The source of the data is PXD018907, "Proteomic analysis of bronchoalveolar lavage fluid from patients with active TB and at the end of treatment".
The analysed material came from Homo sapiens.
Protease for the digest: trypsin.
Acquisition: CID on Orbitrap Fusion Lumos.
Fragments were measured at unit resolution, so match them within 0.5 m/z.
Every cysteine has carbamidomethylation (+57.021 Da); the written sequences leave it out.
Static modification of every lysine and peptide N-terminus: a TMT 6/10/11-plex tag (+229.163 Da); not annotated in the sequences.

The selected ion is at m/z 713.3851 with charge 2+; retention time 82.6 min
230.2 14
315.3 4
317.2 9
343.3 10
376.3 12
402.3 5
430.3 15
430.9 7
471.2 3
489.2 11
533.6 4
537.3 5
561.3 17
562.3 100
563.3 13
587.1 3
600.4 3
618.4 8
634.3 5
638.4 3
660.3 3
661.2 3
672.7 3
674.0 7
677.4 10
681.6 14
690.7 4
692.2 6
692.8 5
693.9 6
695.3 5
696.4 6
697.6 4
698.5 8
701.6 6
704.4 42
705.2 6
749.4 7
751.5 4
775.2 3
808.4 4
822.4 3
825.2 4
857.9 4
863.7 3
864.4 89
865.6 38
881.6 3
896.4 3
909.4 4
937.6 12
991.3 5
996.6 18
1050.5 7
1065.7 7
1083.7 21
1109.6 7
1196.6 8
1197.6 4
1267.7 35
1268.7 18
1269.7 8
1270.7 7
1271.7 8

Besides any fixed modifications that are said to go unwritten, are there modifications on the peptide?
No modification to report.

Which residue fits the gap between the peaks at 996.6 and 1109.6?
The step is 113.0; leucine or isoleucine (L/I) has residue mass 113.1 and matches it.

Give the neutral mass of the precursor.
Neutral mass: 1424.756 Da; formula: (m/z − 1.00728) × 2.

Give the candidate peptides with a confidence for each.
SLMGMDWK
Reliability: 99%

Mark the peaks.
376.3,y1
562.3,y2
677.4,y3
808.4,y4
996.6,y6
1109.6,y7
317.2,b1
430.3,b2
561.3,b3
618.4,b4
749.4,b5
864.4,b6
1050.5,b7
660.3,y3-NH3
600.4,b4-H2O
402.3,a2
704.4,precursor-H2O++
563.3,y2 M+1